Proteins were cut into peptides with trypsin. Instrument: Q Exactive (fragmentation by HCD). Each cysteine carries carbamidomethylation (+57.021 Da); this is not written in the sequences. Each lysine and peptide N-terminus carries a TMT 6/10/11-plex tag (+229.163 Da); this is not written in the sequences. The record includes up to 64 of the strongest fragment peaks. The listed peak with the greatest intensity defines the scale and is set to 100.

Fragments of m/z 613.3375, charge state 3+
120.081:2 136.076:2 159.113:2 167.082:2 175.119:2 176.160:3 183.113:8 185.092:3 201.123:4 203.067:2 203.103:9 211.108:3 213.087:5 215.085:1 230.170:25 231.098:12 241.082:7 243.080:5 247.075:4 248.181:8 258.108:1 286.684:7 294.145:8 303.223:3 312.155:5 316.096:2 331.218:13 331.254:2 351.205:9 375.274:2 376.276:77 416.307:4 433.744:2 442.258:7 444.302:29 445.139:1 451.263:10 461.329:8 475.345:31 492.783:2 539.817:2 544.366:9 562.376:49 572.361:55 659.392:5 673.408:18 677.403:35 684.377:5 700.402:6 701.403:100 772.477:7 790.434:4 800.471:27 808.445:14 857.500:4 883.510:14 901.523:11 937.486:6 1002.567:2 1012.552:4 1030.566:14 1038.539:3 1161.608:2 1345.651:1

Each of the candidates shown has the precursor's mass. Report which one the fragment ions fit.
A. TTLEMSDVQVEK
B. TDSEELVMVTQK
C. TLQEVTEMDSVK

Answer: C (TLQEVTEMDSVK). b and y ions that find a matching peak: 2 for A, 2 for B and 15 for C.

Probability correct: 99%
Explained peaks: 183.11 internal VT-H2O, 201.12 internal VT, 203.07 internal DS, 203.10 internal TE-CO, 213.09 internal TE-H2O, 230.17 whole tag, 231.10 internal TE, 247.08 internal MD, 258.11 internal QE, 303.22 a1+, 331.22 b1+, 376.28 y1+, 416.31 a2+, 444.30 b2+, 475.35 y2+, 544.37 a3+, 562.38 y3+, 572.36 b3+, 659.39 y4-H2O+, 673.41 a4+, 677.40 y4+, 684.38 b4-NH3+, 701.40 b4+, 772.48 a5+, 790.43 y5-H2O+, 800.47 b5+, 808.45 y5+, 883.51 b6-H2O+, 901.52 b6+, 937.49 y6+, 1002.57 a7+, 1012.55 b7-H2O+, 1030.57 b7+, 1038.54 y7+, 1161.61 b8+, 1345.65 b10-H2O+